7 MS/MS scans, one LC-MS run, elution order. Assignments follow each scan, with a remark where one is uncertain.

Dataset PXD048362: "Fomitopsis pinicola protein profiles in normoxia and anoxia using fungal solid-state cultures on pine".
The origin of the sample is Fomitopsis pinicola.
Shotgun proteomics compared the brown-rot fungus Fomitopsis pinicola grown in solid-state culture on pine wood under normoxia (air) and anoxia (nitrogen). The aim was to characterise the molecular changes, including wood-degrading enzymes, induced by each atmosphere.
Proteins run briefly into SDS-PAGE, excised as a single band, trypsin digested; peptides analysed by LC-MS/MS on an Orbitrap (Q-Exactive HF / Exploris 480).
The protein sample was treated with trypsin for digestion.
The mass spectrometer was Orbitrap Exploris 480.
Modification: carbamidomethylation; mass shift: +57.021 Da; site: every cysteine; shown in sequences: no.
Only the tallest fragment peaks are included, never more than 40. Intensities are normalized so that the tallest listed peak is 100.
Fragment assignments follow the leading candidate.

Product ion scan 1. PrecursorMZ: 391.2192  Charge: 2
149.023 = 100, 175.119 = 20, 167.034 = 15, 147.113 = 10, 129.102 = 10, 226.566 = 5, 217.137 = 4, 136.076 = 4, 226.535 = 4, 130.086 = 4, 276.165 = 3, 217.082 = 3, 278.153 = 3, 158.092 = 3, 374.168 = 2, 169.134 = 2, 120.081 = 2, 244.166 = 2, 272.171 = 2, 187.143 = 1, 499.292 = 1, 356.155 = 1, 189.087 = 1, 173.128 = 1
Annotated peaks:
175.119 y1 +R
272.171 y2 +P
499.292 y4 +QV
158.092 y1-17
Best match: NPAQVPR (toss-up, 55%)

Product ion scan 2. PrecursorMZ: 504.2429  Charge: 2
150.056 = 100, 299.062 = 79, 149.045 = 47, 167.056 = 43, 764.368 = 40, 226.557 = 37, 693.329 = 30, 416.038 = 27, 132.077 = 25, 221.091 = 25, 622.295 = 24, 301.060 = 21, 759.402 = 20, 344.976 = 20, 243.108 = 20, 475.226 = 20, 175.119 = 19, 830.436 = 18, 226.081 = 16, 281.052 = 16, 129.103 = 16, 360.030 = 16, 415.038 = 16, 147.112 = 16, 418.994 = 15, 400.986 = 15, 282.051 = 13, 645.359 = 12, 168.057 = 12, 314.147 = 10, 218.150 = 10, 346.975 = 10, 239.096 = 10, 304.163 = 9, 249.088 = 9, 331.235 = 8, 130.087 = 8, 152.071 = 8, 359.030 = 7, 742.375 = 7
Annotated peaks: nothing assigned
Best match: unassigned
Seems to contain ions of: NQAAFGNER (2+, m/z 503.74): y1 175.119, b2 243.108, y2 304.163, b3 314.147, y4 475.226, y5 622.295, y6 693.329, y7 764.368

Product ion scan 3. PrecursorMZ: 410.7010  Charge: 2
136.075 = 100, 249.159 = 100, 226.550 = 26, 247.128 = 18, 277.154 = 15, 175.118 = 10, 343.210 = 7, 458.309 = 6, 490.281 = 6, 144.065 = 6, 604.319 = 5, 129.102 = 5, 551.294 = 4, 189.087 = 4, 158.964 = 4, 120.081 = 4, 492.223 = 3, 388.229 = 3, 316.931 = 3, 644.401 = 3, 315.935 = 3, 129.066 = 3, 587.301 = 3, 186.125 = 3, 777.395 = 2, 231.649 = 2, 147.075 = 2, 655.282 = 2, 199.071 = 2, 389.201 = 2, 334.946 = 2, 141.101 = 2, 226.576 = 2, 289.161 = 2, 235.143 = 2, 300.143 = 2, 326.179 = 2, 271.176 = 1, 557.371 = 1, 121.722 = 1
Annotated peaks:
175.118 y1 +R
343.210 y3 +PA
490.281 y4 +F
604.319 y5 +N
326.179 y3-17
587.301 y5-17
199.071 b2-18
189.087 a2
120.081 immonium F
Best match: DTNFPAR (likely, 80%)

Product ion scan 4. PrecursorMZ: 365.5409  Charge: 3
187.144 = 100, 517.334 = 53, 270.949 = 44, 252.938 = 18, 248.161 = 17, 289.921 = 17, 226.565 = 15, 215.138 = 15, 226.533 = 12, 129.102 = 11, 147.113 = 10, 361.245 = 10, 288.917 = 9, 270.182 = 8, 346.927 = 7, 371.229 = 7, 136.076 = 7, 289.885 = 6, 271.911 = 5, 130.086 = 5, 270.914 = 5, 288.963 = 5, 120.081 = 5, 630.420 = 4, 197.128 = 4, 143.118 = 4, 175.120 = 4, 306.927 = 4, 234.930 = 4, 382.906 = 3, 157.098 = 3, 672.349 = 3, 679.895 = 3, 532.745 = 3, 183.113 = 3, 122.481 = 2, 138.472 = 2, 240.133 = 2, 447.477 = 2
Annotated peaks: nothing assigned
Best match: no reliable match

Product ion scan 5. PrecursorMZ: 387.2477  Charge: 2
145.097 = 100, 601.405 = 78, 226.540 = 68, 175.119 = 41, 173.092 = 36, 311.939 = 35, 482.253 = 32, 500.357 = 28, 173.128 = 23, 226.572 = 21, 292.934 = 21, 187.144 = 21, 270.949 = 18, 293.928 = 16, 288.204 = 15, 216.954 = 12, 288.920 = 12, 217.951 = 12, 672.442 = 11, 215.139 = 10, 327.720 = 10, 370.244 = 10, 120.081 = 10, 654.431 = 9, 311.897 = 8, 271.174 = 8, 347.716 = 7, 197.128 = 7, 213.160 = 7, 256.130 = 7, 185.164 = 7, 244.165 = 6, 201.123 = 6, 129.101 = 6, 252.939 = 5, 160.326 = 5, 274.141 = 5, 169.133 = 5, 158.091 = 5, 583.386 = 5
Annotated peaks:
175.119 y1 +R
288.204 y2 +L
500.357 y4 +IV
601.405 y5 +T
672.442 y6 +A
173.092 b2 +TA
274.141 b3 +T
158.091 y1-17
271.174 y2-17
370.244 y3-17
654.431 y6-18
327.720 y6-18^2
256.130 b3-18
145.097 a2
185.164 internal-IV-28
187.144 internal-TI-28
197.128 internal-TI-18
213.160 internal-IV
215.139 internal-TI
Best match: TATIVLR (likely, 80%)

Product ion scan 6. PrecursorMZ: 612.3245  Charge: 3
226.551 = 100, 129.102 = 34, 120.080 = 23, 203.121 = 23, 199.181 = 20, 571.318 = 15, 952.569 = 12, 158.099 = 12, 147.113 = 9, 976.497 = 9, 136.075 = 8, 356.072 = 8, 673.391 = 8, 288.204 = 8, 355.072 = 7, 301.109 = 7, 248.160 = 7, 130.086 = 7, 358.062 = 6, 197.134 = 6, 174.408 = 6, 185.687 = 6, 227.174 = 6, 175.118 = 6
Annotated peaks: nothing assigned
Best match: unidentified

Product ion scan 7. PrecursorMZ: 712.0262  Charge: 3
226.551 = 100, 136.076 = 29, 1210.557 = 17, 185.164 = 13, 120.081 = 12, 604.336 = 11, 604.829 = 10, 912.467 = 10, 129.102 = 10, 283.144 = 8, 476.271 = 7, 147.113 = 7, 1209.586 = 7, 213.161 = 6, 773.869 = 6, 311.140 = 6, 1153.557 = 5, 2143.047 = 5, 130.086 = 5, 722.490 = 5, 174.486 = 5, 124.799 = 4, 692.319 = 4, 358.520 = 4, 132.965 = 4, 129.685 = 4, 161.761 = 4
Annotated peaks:
147.113 y1 +K
476.271 y4 +SIE
912.467 y16^2
311.140 b2 +YF
129.102 y1-18
130.086 y1-17
692.319 y12-17^2
283.144 a2
120.081 immonium F
136.076 immonium Y
Best match: YFLGRPDIGEEMHISIEK (toss-up, 60%)